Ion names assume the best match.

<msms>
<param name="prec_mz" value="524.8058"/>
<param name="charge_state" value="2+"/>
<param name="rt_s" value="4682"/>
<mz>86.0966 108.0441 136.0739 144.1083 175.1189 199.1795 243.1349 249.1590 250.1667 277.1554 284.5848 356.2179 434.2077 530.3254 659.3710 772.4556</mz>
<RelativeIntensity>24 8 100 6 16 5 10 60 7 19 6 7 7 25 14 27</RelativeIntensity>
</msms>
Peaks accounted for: 175.1189 (y1 +R), 530.3254 (y4 +ILE), 659.3710 (y5 +E), 772.4556 (y6 +L), 277.1554 (b2 +YL), 249.1590 (a2), 243.1349 (internal LE), 356.2179 (internal LLE), 86.0966 (L/I immonium), 136.0739 (Y immonium)
Possible peptides:
  YLLEILER 99%
Modifications: none
Calculated monoisotopic mass: 1047.5964 Da
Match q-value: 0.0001
Source protein: Tryptophan--tRNA ligase (trpS, P67595)
Protein positions: 283-290
Organism: Streptococcus pneumoniae

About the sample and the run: Species in the dataset: Streptococcus pneumoniae TIGR4 and Streptococcus pneumoniae D39. The sample was digested using trypsin. These spectra were measured on Q Exactive HF.